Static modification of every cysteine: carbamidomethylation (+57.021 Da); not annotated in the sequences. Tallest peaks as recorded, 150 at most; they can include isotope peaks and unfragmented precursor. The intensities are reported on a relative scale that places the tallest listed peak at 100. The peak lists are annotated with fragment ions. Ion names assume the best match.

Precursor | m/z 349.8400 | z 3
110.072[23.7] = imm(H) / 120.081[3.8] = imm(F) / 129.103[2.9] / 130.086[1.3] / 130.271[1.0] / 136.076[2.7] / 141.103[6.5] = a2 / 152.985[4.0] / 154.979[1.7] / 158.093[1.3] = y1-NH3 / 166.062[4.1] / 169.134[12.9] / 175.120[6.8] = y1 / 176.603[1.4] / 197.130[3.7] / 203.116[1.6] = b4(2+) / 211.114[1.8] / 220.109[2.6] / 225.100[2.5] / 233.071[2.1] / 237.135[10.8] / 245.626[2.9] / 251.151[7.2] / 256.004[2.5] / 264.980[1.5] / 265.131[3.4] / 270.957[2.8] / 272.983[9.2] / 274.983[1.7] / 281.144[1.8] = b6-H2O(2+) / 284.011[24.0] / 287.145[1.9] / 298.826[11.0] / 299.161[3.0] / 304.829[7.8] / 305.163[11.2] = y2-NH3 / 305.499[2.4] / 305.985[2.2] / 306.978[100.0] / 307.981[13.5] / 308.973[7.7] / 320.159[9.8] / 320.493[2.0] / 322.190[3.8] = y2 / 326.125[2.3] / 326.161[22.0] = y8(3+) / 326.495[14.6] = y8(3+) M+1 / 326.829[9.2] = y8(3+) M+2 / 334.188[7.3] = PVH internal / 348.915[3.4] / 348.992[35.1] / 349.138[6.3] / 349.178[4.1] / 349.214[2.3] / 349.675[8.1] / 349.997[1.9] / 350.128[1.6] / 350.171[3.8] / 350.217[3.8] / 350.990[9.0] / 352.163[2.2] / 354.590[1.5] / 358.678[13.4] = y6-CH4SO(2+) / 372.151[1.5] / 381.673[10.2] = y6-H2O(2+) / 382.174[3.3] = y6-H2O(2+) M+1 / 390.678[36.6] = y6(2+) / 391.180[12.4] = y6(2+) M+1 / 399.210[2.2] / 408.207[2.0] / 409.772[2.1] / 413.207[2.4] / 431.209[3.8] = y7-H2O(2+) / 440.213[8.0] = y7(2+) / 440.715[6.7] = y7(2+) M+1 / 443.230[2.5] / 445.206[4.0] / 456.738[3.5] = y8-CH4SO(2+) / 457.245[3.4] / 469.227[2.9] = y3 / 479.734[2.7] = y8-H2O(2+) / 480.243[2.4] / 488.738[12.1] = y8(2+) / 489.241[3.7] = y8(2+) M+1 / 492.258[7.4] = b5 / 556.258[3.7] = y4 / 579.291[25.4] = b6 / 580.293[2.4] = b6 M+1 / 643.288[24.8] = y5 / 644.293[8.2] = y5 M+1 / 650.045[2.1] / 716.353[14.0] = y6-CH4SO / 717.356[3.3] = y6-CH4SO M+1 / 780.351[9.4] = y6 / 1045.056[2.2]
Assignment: APVHSSM(+15.99)FR, probability 0.99
Modifications: oxidation on M7 | Elemental formula: C45H70N14O13S | Protein's organism: Homo sapiens | Measured neutral mass: 1046.498 Da

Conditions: This one is from Homo sapiens. Enzyme: trypsin. Note that fragmentation was by HCD.